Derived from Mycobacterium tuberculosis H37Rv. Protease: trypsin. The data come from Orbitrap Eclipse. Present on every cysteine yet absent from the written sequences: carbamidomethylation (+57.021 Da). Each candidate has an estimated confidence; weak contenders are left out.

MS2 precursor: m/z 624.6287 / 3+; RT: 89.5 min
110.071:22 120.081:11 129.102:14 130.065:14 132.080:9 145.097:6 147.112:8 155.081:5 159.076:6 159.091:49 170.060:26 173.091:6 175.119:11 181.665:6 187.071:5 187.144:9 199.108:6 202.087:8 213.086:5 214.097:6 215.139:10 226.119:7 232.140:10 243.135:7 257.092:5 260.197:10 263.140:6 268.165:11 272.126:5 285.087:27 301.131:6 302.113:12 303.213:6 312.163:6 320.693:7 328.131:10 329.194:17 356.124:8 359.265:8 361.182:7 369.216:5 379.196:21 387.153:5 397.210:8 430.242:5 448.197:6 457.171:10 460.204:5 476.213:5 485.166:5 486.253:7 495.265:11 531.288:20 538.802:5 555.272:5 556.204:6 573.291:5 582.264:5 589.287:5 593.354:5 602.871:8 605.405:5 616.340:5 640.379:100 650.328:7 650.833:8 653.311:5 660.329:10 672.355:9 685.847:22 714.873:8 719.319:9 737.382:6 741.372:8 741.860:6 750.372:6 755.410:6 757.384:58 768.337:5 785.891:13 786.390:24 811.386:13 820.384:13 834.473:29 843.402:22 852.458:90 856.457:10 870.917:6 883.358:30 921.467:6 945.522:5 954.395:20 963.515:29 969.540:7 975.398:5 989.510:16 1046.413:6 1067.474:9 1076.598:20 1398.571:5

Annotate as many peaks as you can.
y1 175.119; y2 232.140; y3 329.194; y4 430.242; y6 640.379; y6^2 320.693; y7 755.410; y8 852.458; y9 989.510; y9^2 495.265; y11^2 650.328; y12^2 685.847; y13^2 750.372; y14^2 785.891; y15^2 843.402; b2 302.113; b7 883.358; y3-17 312.163; y7-18 737.382; y9-18^2 486.253; y13-18^2 741.372; y13-17^2 741.860; internal PG 155.081; internal DA-28 159.076; internal DA 187.071; internal LT-28 187.144; internal TP 199.108; internal PD 213.086; internal LT 215.139; internal AEA 272.126; internal YH 301.131; internal LTPG 369.216; internal DAEA 387.153; internal FYH 448.197; imm H 110.071; imm F 120.081; imm W 159.091; y11^2 M+1 650.833; y14^2 M+1 786.390

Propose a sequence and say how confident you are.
{"WDAEAFYHPDPLTPGR": "99%"}
Probably mixed in: ATLENDFVVLK, charge 2, m/z 624.85; its peaks: y1 147.112; b2 173.091; y2 260.197; y3 359.265; y5 605.405; y7 834.473; y8 963.515; y9 1076.598